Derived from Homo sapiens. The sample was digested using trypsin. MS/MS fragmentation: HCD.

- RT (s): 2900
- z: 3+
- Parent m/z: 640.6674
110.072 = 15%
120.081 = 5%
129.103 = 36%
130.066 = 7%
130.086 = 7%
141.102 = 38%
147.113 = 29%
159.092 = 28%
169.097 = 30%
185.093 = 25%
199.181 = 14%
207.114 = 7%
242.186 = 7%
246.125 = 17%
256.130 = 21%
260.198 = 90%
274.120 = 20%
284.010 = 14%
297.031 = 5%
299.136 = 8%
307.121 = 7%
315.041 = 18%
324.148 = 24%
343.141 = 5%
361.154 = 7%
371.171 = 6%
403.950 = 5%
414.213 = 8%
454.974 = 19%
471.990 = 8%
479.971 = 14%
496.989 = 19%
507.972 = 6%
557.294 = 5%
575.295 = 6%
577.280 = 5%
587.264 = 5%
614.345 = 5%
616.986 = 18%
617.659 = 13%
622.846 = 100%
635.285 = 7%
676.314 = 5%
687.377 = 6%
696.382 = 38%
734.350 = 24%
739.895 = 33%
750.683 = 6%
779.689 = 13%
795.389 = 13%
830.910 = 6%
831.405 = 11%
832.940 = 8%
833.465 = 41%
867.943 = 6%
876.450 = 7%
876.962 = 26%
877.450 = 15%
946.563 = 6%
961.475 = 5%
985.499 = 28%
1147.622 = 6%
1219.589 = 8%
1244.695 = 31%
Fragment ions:
y(12)++ 622.846
y(2) 260.198
y(8) 833.465
a(2) 141.102
y(13)++ 696.382
y(1)-H2O 129.103
y(14)++ 739.895
y(12) 1244.695
b(2) 169.097
y(1) 147.113
Imm-W 159.092
int PS 185.093
b(3) 256.130
int SW 274.120
y(17)+++ 616.986
int SW-CO 246.125
b(16)++ isotope 831.405
int PSN 299.136
y(15)++ 832.940
int SWS 361.154
y(1)-NH3 130.086
y(16)++ 876.450
y(2)-H2O 242.186
y(13)-H2O++ 687.377
y(11) 1147.622
y(9) 946.563
b(16)++ 830.910
y(16)-NH3++ 867.943
int PSW 371.171
Imm-F 120.081
int SWS-H2O 343.141
b(6) 676.314
Leading candidate: APSWSFPSNLGTKTADLK
Estimated confidence: 0.99
Other candidates: -
Chemical formula: C87H134N22O27; Error: +0.8 ppm; Bond coverage: 11 of 17; From protein: Diphthine methyltransferase (DPH7, Q9BTV6); Residues: 351-368; Neutral mass: 1918.980 Da; Stretches of unproven order: S8-N9, G11-D16